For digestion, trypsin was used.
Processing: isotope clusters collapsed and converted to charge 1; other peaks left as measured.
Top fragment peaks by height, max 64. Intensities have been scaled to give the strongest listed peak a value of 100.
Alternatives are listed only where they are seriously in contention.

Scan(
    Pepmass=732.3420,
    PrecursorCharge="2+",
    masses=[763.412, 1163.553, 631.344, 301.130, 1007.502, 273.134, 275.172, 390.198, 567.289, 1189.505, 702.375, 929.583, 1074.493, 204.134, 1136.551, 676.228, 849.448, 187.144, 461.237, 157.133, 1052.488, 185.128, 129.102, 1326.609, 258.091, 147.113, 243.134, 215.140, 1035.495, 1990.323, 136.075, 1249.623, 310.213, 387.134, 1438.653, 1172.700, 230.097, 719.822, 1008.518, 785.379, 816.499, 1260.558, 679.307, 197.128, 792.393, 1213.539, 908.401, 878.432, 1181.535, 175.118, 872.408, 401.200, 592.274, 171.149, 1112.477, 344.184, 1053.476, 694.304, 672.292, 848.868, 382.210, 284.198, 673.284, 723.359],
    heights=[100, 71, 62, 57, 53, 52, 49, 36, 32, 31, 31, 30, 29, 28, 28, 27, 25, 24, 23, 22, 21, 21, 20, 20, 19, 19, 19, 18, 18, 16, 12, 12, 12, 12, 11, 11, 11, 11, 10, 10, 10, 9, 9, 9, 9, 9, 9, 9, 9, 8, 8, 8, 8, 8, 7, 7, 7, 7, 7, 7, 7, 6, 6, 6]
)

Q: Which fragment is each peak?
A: 147.11 = y1, 204.13 = y2, 275.17 = y3, 390.20 = y4, 461.24 = y5, 592.27 = y6, 679.31 = y7, 792.39 = y8, 1035.50 = y10, 1163.55 = y12, 1326.61 = y13, 301.13 = b2, 672.29 = b6, 785.38 = b7, 872.41 = b8, 1074.49 = b10, 1189.51 = b11, 1260.56 = b12, 129.10 = y1-18, 273.13 = a2, 136.08 = Y immonium

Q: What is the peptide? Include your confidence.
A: HYGAGWLSMAN[+0.9840]AGK - almost certain